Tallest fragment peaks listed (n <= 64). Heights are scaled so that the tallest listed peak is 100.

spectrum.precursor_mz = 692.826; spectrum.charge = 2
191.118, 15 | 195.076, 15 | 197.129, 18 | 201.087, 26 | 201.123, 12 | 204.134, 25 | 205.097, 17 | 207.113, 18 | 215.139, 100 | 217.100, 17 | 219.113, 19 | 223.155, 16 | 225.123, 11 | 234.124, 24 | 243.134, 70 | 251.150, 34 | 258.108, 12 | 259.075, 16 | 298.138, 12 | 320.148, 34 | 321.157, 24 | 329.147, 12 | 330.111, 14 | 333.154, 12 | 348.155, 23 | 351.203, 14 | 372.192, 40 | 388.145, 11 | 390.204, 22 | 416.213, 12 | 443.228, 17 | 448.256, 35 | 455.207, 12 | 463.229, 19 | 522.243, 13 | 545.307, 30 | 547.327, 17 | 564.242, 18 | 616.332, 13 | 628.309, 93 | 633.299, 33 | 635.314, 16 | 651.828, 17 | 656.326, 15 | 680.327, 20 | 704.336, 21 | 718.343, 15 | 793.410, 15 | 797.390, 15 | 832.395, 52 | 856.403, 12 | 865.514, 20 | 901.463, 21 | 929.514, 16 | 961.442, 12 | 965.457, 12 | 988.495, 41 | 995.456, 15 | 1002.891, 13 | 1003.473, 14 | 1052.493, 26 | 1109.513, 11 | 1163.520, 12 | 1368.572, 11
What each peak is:
| m/z | ion |
|---|---|
| 205.097 | b2 |
| 333.154 | b3 |
| 616.332 | y6-CH4SO |
| 680.327 | y6 |
| 793.410 | y7 |
| 901.463 | y9-CH4SO |
| 965.457 | y9 |
| 988.495 | y10-CH4SO |
| 1163.520 | y11-NH3 |
Call: GFQSGDLSM(+15.99)IGEK, 90%
PTMs: oxidation on M9
Calculated monoisotopic mass: 1383.6340 Da
Cleavages seen: 5 of 12
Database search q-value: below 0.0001
From protein: Uncharacterized protein (CT0213, Q8KFV7)
Residues: 299-311
Taxon: Chlorobaculum tepidum
Precursor neutral mass: 1383.637 Da
Order taken from the database: G1-F2, G5-D6, S8-K13

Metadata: Source organism: Chlorobaculum tepidum TLS. Recorded for this sample: material: whole cell lysate; time: 40 hours post incubation. Peptides were produced with trypsin as the protease. Tandem mass spectra were obtained by HCD.